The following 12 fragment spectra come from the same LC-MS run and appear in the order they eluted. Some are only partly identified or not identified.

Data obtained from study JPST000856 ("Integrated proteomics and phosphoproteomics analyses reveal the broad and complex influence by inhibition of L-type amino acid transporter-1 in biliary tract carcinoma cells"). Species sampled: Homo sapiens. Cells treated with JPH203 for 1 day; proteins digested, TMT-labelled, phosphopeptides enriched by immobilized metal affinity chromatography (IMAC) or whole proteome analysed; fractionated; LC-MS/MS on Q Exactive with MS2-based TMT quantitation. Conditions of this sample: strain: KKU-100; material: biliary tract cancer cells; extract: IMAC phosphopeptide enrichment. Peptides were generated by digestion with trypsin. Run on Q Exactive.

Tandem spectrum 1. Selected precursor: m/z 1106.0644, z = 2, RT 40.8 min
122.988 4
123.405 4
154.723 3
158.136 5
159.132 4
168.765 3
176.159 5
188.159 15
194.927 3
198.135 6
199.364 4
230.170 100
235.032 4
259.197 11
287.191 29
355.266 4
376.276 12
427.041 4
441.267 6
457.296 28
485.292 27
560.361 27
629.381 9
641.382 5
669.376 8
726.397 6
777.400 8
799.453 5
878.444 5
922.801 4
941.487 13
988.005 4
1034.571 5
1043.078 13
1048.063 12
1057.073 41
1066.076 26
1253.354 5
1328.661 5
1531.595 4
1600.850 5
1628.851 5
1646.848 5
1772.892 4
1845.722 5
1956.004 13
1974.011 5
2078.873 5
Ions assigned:
376.28,y1 +K[+229.1629]
560.36,y3 +PS
287.19,b1 +[+229.1629]-G
485.29,b3 +PT
669.38,b5 +PS
726.40,b6 +G
941.49,b8 +TN
1328.66,b13
629.38,y4-H3PO4
1628.85,y15-H3PO4
777.40,b15-H3PO4^2
259.20,a1
457.30,a3
641.38,a5
1057.07,precursor-H3PO4^2
230.17,cleaved tag
Candidates: {"[+229.1629]-GPTPSGTNVGSSGRS[+79.9663]PSK[+229.1629]": "fairly confident, 95%"}
Theoretical neutral mass: 2210.1098 Da | Precursor mass error: +2.0 ppm | Backbone bonds with an ion: 8 of 17 | Source protein: Protein transport protein Sec61 subunit beta (SEC61B, P60468) | Location: 3-20 | Observed mass: 2210.114 Da

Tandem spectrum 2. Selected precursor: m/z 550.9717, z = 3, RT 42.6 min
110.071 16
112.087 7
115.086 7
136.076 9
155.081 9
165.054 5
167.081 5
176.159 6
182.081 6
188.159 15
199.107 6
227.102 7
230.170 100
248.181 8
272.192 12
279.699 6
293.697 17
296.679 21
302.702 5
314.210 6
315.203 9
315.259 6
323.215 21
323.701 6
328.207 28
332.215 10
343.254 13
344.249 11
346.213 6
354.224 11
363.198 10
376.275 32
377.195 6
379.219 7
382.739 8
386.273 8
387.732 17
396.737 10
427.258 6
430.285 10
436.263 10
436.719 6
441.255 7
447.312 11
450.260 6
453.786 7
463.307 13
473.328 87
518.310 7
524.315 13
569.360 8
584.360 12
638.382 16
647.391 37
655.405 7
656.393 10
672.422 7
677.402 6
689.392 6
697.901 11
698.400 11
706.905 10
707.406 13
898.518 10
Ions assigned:
376.28,y1 +K[+229.1629]
473.33,y2 +P
672.42,y4 +AQ
898.52,y6 +PE
343.25,b1 +[+229.1629]-L
430.29,b2 +S
293.70,b3^2 +R
377.20,b4^2 +S[+79.9663]
584.36,y3-NH3
569.36,b3-NH3
655.41,b4-H3PO4
328.21,b4-H3PO4^2
441.26,b6-H3PO4^2
315.26,a1
518.31,precursor-H3PO4^3
112.09,immonium R-NH3
230.17,cleaved tag
Candidates: {"[+229.1629]-LSRS[+79.9663]PEAQPK[+229.1629]": "confident, 99%"}
Theoretical neutral mass: 1649.8908 Da | Precursor mass error: +1.5 ppm | Backbone bonds with an ion: 7 of 9 | Source protein: Double-stranded RNA-specific adenosine deaminase (ADAR, P55265) | Location: 822-831 | Observed mass: 1649.893 Da

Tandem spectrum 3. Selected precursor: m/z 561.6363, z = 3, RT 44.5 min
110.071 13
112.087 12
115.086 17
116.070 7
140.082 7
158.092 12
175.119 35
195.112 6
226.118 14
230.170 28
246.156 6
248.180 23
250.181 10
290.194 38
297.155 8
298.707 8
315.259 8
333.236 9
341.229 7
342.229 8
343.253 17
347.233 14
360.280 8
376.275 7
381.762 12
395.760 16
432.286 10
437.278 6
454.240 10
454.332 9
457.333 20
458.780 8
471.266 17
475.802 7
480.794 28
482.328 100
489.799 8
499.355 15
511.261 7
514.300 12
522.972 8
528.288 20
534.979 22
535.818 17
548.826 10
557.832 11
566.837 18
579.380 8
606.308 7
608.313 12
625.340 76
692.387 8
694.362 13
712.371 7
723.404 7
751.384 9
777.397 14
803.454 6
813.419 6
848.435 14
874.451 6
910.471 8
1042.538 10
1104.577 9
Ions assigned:
175.12,y1 +R
246.16,y2 +A
471.27,y4 +PQ
528.29,y5 +G
625.34,y6 +P
712.37,y7 +S
343.25,b1 +[+229.1629]-L
499.36,b2 +R
250.18,b2^2
298.71,b3^2 +P
347.23,b4^2 +P
395.76,b5^2 +P
158.09,y1-NH3
454.24,y4-NH3
511.26,y5-NH3
608.31,y6-NH3
694.36,y7-H2O
482.33,b2-NH3
579.38,b3-NH3
290.19,b3-NH3^2
437.28,b6-H3PO4^2
480.79,b7-H3PO4^2
557.83,b9-H3PO4^2
315.26,a1
195.11,int(PP)
226.12,int(PQ)
297.16,int(PQA)
112.09,immonium R-NH3
230.17,cleaved tag
Candidates: {"[+229.1629]-LRPPPT[+79.9663]SPGPQAR": "leaning, 75%", "[+229.1629]-LRPPPTS[+79.9663]PGPQAR": "doubtful, 25%"}
Same sequence; the site is what is uncertain.
Source protein: TSC22 domain family protein 4 (TSC22D4, Q9Y3Q8) | Location: 152-164 | Observed mass: 1681.887 Da

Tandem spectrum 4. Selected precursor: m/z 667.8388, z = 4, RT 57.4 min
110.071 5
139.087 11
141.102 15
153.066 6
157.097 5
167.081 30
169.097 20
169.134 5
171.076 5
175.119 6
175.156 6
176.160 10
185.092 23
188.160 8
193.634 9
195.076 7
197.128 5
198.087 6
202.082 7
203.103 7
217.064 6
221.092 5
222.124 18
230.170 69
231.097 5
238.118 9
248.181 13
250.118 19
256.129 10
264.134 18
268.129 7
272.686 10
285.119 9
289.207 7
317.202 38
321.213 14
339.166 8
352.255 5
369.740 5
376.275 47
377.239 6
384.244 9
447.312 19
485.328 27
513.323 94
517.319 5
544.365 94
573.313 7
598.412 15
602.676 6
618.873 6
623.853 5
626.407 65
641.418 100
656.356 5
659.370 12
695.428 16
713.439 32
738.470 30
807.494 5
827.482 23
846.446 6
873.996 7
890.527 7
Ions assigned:
376.28,y1 +K[+229.1629]
447.31,y2 +A
544.37,y3 +P
272.69,y3^2
641.42,y4 +P
321.21,y4^2
738.47,y5 +P
369.74,y5^2
317.20,b1 +[+229.1629]-S
513.32,b3 +PV
626.41,b4 +L
713.44,b5 +S
827.48,b6 +N
807.49,y6-H3PO4
695.43,b5-H2O
289.21,a1
485.33,a3
598.41,a4
141.10,int(PA-CO)
169.10,int(PA)
169.13,int(PV-CO)
185.09,int(TT-H2O)
197.13,int(PV)
202.08,int(SN)
203.10,int(TT)
231.10,int(TE)
238.12,int(PAS-H2O)
256.13,int(PAS)
230.17,cleaved tag
Candidates: {"[+229.1629]-SPVLSNTTTEPASTM[+15.9949]S[+79.9663]PPPAK[+229.1629] isolated at M+1": "tentative, 60%", "[+229.1629]-SPVLSNT[+79.9663]TTEPASTM[+15.9949]SPPPAK[+229.1629] isolated at M+1": "doubtful, 10%", "[+229.1629]-SPVLSNTT[+79.9663]TEPASTM[+15.9949]SPPPAK[+229.1629] isolated at M+1": "doubtful, 10%", "[+229.1629]-SPVLSNTTTEPAS[+79.9663]TM[+15.9949]SPPPAK[+229.1629] isolated at M+1": "doubtful, 5%"}
Same sequence; the site is what is uncertain.
Source protein: Ubiquitin carboxyl-terminal hydrolase 36 (USP36, Q9P275) | Location: 667-687 | Observed mass: 2667.326 Da (M+1 peak)

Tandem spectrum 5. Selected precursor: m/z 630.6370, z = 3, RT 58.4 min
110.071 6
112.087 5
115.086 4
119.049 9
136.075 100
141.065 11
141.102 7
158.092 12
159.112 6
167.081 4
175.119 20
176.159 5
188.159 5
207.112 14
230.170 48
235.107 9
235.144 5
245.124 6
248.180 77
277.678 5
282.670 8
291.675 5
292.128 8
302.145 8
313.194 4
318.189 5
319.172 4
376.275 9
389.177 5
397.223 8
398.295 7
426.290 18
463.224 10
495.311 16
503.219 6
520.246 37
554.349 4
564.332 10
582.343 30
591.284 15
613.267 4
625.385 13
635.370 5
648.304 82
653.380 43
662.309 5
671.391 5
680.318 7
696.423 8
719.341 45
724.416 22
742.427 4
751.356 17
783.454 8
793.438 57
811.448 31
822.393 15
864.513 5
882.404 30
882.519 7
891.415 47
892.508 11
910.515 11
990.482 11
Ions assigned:
175.12,y1 +R
319.17,y3 +GS
463.22,y5 +GS
520.25,y6 +G
591.28,y7 +A
648.30,y8 +G
719.34,y9 +A
882.40,y10 +Y
426.29,b2 +[+229.1629]-PV
680.32,b4 +S[+79.9663]S
751.36,b5 +A
822.39,b6 +A
158.09,y1-NH3
245.12,y2-NH3
302.15,y3-NH3
389.18,y4-NH3
503.22,y6-NH3
495.31,b3-H3PO4
582.34,b4-H3PO4
662.31,b4-H2O
653.38,b5-H3PO4
724.42,b6-H3PO4
811.45,b7-H3PO4
891.42,b7-H2O
910.52,b8-H3PO4
990.48,b8-H2O
398.30,a2
207.11,int(YA-CO)
235.11,int(YA)
292.13,int(YAG)
112.09,immonium R-NH3
136.08,immonium Y
230.17,cleaved tag
Candidates: {"[+229.1629]-PVS[+79.9663]SAASVYAGAGGSGSR": "fairly confident, 95%"}
Theoretical neutral mass: 1888.8883 Da | Precursor mass error: +0.5 ppm | Backbone bonds with an ion: 12 of 17 | Source protein: Keratin, type I cytoskeletal 18 (KRT18, P05783) | Location: 28-45 | Observed mass: 1888.889 Da

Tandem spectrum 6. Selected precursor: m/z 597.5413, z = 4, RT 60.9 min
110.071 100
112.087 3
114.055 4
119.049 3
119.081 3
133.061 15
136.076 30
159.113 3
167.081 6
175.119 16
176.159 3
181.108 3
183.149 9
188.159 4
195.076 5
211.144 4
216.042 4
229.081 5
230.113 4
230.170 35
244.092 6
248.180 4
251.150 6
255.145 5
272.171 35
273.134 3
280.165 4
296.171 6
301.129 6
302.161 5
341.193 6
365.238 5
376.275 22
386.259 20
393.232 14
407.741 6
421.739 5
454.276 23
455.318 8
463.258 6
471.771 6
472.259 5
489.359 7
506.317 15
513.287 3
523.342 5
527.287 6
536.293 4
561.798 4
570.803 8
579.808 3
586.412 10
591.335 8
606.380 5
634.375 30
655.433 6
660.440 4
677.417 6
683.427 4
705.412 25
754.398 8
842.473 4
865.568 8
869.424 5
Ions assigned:
175.12,y1 +R
272.17,y2 +P
393.23,b1 +[+229.1629]-Y
506.32,b2 +L
634.38,b3 +Q
705.41,b4 +A
842.47,b5 +H
421.74,b5^2
472.26,b6^2 +T
536.29,b7^2 +Q
579.81,b8^2 +S
255.15,y2-NH3
341.19,y3-H3PO4
454.28,y4-H3PO4
591.34,y5-H3PO4
296.17,y5-H3PO4^2
754.40,y6-H3PO4
463.26,b6-H2O^2
527.29,b7-H2O^2
570.80,b8-H2O^2
365.24,a1
606.38,a3
677.42,a4
230.11,int(TQ)
251.15,int(HL)
273.13,int(YH-CO)
301.13,int(YH)
110.07,immonium H
112.09,immonium R-NH3
136.08,immonium Y
230.17,cleaved tag
Candidates: {"[+229.1629]-YLQAHTQSVYNYHLS[+79.9663]PR isolated at M+1": "fairly confident, 95%"}
Theoretical neutral mass: 2385.1470 Da | Backbone bonds with an ion: 10 of 16 | Source protein: ETS domain-containing transcription factor ERF (ERF, P50548) | Location: 313-329 | Observed mass: 2386.136 Da (M+1 peak)

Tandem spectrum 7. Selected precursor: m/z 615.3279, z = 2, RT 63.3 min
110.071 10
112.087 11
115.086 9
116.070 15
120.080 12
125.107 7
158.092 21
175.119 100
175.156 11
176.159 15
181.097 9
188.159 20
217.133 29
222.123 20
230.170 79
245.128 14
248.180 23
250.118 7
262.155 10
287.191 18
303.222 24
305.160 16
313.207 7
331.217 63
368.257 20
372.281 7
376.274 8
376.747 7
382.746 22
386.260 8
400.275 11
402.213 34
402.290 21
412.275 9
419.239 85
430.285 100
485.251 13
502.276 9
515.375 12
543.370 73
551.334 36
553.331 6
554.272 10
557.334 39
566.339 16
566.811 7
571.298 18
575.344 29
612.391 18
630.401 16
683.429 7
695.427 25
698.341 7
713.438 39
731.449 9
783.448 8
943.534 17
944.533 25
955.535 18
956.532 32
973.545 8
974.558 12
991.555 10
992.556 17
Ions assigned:
175.12,y1 +R
419.24,y3 +PF
331.22,b1 +[+229.1629]-T
430.29,b2 +V
543.37,b3 +L
630.40,b4 +S
158.09,y1-NH3
305.16,y2-NH3
402.21,y3-NH3
502.28,y4-H3PO4
412.28,b2-H2O
612.39,b4-H2O
713.44,b5-H3PO4
303.22,a1
402.29,a2
515.38,a3
566.34,precursor-H3PO4^2
217.13,int(PF-CO)
245.13,int(PF)
112.09,immonium R-NH3
120.08,immonium F
230.17,cleaved tag
Candidates: {"[+229.1629]-TVLST[+79.9663]PFR": "confident, 98%"}
Theoretical neutral mass: 1228.6420 Da | Precursor mass error: -0.6 ppm | Backbone bonds with an ion: 6 of 7 | Source protein: Cell division cycle 5-like protein (CDC5L, Q99459) | Location: 407-414 | Observed mass: 1228.641 Da

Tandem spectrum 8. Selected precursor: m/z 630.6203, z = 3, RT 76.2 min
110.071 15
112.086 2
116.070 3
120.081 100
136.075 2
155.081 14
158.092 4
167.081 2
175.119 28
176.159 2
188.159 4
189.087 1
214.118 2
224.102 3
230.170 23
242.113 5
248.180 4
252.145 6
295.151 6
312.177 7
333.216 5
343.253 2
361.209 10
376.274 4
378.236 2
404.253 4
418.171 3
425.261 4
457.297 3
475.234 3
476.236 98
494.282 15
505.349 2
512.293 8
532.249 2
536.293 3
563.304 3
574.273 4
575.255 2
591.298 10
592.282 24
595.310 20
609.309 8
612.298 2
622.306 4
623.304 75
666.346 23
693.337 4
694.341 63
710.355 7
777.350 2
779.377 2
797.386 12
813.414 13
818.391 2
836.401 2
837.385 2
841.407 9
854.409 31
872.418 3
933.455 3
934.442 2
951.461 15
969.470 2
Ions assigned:
175.12,y1 +R
312.18,y2 +H
425.26,y3 +L
361.21,b1 +[+229.1629]-M
476.24,b2 +D
623.30,b3 +F
694.34,b4 +A
841.41,b5 +F
158.09,y1-NH3
295.15,y2-NH3
494.28,y4-H3PO4
609.31,y5-H3PO4
710.36,y6-H3PO4
797.39,y7-H3PO4
854.41,y8-H3PO4
951.46,y9-H3PO4
333.22,a1
595.31,a3
666.35,a4
813.41,a5
155.08,int(PG)
189.09,int(ST)
224.10,int(PGS-H2O)
242.11,int(PGS)
110.07,immonium H
112.09,immonium R-NH3
120.08,immonium F
230.17,cleaved tag
Candidates: {"[+229.1629]-MDFAFPGSTN[+0.9840]S[+79.9663]LHR": "fairly confident, 90%"}
Theoretical neutral mass: 1888.8382 Da | Precursor mass error: +0.5 ppm | Backbone bonds with an ion: 8 of 13 | Source protein: Integrin beta-4 (ITGB4, P16144) | Location: 1447-1460 | Observed mass: 1888.839 Da

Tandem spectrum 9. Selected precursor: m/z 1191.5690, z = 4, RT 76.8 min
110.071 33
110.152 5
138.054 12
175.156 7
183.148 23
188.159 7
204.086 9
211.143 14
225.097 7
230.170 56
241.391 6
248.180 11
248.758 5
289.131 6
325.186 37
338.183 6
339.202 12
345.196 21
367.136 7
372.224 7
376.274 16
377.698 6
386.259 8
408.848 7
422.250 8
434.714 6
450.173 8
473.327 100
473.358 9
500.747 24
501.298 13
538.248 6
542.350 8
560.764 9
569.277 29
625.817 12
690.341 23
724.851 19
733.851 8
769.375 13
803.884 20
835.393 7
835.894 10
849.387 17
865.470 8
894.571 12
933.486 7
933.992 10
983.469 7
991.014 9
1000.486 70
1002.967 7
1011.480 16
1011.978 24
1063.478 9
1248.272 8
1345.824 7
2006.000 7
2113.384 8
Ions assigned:
376.27,y1 +K[+229.1629]
473.33,y2 +P
345.20,b1 +[+229.1629]-D
501.30,b2 +R
1000.49,b7
500.75,b7^2
569.28,b8^2 +H
625.82,b9^2 +L
690.34,b10^2 +E
733.85,b11^2 +S
769.38,b12^2 +A
849.39,b13^2 +C[+57.0215]
1011.48,b16^2 +PLN
542.35,y3-H3PO4
894.57,y6-H3PO4
983.47,b7-NH3
560.76,b8-NH3^2
724.85,b11-H2O^2
1002.97,b16-NH3^2
183.15,int(PL-CO)
211.14,int(PL)
325.19,int(PLN)
339.20,int(PLQ)
110.07,immonium H
230.17,cleaved tag
1011.98,b16^2 M+1
Candidates: {"[+229.1629]-DREGPTDHLESAC[+57.0215]PLNLPLQNNHTAADMYLS[+79.9663]PVRS[+79.9663]PK[+229.1629] isolated at M+1": "tentative, 55%", "[+229.1629]-DREGPTDHLESAC[+57.0215]PLNLPLQNNHTAADMY[+79.9663]LSPVRS[+79.9663]PK[+229.1629] isolated at M+1": "doubtful, 20%", "[+229.1629]-DREGPTDHLESAC[+57.0215]PLNLPLQNNHT[+79.9663]AADMYLSPVRS[+79.9663]PK[+229.1629] isolated at M+1": "doubtful, 10%"}
Same sequence; the site is what is uncertain.
Source protein: Retinoblastoma-associated protein (RB1, P06400) | Location: 578-614 | Observed mass: 4762.247 Da (M+1 peak)

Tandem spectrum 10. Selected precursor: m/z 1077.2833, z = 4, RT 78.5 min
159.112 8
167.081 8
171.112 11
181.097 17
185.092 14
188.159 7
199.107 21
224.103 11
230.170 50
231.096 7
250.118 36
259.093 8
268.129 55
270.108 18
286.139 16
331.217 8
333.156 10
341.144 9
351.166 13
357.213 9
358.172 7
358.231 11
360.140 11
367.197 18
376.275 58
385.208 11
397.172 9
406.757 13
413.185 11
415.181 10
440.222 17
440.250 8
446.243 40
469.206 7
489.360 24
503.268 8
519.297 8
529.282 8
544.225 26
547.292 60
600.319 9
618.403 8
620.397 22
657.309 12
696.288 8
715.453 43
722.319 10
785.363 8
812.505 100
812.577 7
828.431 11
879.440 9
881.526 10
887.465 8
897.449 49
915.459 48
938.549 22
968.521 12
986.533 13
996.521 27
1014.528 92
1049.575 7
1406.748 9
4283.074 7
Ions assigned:
376.28,y1 +K[+229.1629]
489.36,y2 +L
618.40,y3 +E
715.45,y4 +P
358.23,y4^2
812.51,y5 +P
406.76,y5^2
331.22,b1 +[+229.1629]-T
446.24,b2 +D
547.29,b3 +T
828.43,b6 +PPS
915.46,b7 +S
1014.53,b8 +V
881.53,y6-H3PO4
938.55,y7-H3PO4
1406.75,y12-H3PO4
529.28,b3-H2O
897.45,b7-H2O
996.52,b8-H2O
519.30,a3
887.47,a7
986.53,a8
167.08,int(PS-H2O)
171.11,int(TP-CO)
181.10,int(TP-H2O)
185.09,int(PS)
199.11,int(TP)
231.10,int(TE)
259.09,int(EE)
268.13,int(PTS-H2O)
270.11,int(PGD)
286.14,int(PTS)
341.14,int(PGDA)
360.14,int(TEE)
385.21,int(SVPT)
415.18,int(PSTE)
469.21,int(PGDAQ)
544.23,int(PSTEE)
657.31,int(PSTEEI)
230.17,cleaved tag
Candidates: {"[+229.1629]-TDTPPSSVPTSVISTPSTEEIQSETPGDAQGS[+79.9663]PPELK[+229.1629] isolated at M+1": "fairly confident, 90%"}
Theoretical neutral mass: 4304.0878 Da | Backbone bonds with an ion: 11 of 36 | Source protein: Chromatin assembly factor 1 subunit B (CHAF1B, Q13112) | Location: 507-543 | Observed mass: 4305.104 Da (M+1 peak)

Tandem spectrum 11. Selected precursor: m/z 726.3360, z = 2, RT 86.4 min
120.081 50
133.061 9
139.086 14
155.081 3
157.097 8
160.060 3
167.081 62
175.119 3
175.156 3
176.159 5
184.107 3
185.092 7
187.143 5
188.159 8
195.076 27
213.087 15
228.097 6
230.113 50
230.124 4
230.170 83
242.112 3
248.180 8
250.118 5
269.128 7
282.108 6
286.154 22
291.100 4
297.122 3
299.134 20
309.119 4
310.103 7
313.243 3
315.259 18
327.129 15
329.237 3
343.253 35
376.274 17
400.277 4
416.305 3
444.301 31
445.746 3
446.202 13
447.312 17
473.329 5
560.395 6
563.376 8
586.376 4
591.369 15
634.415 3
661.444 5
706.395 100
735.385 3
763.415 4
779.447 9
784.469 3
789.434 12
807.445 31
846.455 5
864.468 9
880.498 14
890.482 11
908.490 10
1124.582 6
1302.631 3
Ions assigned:
133.06,y1 +N
230.11,y2 +P
343.25,b1 +[+229.1629]-L
444.30,b2 +T
591.37,b3 +F
706.40,b4 +D
807.45,b5 +T
908.49,b6 +T
213.09,y2-NH3
299.13,y3-H3PO4
446.20,y4-H3PO4
789.43,b5-H2O
890.48,b6-H2O
1124.58,b8-H3PO4
315.26,a1
416.31,a2
563.38,a3
779.45,a5
880.50,a6
120.08,immonium F
230.17,cleaved tag
Candidates: {"[+229.1629]-LTFDTTFS[+79.9663]PN": "confident, 99%"}
Theoretical neutral mass: 1450.6584 Da | Precursor mass error: -0.7 ppm | Backbone bonds with an ion: 8 of 9 | Source protein: Non-selective voltage-gated ion channel VDAC2 (VDAC2, P45880) | Location: 108-117 | Observed mass: 1450.657 Da

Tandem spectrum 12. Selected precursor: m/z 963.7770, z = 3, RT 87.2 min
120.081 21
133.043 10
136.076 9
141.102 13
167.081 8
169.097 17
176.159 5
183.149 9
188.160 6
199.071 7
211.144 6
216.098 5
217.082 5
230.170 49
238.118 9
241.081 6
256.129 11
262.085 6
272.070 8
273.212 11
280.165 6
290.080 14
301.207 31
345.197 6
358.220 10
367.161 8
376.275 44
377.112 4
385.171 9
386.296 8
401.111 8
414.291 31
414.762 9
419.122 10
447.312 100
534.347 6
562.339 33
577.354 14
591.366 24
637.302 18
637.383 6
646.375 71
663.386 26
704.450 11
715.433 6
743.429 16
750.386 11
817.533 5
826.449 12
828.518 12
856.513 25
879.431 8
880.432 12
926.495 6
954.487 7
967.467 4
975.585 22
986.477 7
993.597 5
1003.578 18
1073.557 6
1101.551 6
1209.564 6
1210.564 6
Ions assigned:
376.28,y1 +K[+229.1629]
447.31,y2 +A
562.34,y3 +N[+0.9840]
663.39,y4 +T
826.45,y5 +Y
986.48,y6 +C[+57.0215]
301.21,b1 +[+229.1629]-A
414.29,b2 +L
577.35,b3 +Y
954.49,b6 +S[+79.9663]PL
1101.55,b7 +F
646.38,b4-H3PO4
743.43,b5-H3PO4
856.51,b6-H3PO4
1003.58,b7-H3PO4
273.21,a1
386.30,a2
926.50,a6
1073.56,a7
141.10,int(PA-CO)
169.10,int(PA)
183.15,int(PL-CO)
199.07,int(SE-H2O)
211.14,int(PL)
217.08,int(SE)
238.12,int(PAS-H2O)
256.13,int(PAS)
262.09,int(EC[+57.0215]-CO)
272.07,int(EC[+57.0215]-H2O)
290.08,int(EC[+57.0215])
377.11,int(SEC[+57.0215])
385.17,int(PASE)
401.11,int(EC[+57.0215]E-H2O)
419.12,int(EC[+57.0215]E)
120.08,immonium F
133.04,immonium C(cam)
136.08,immonium Y
230.17,cleaved tag
Candidates: {"[+229.1629]-ALYS[+79.9663]PLFPASEC[+57.0215]EEC[+57.0215]YTN[+0.9840]AK[+229.1629]": "fairly confident, 90%"}
Theoretical neutral mass: 2888.3055 Da | Precursor mass error: +1.3 ppm | Backbone bonds with an ion: 11 of 19 | Source protein: Uncharacterized protein KIAA0232 (KIAA0232, Q92628) | Location: 1291-1310 | Observed mass: 2888.309 Da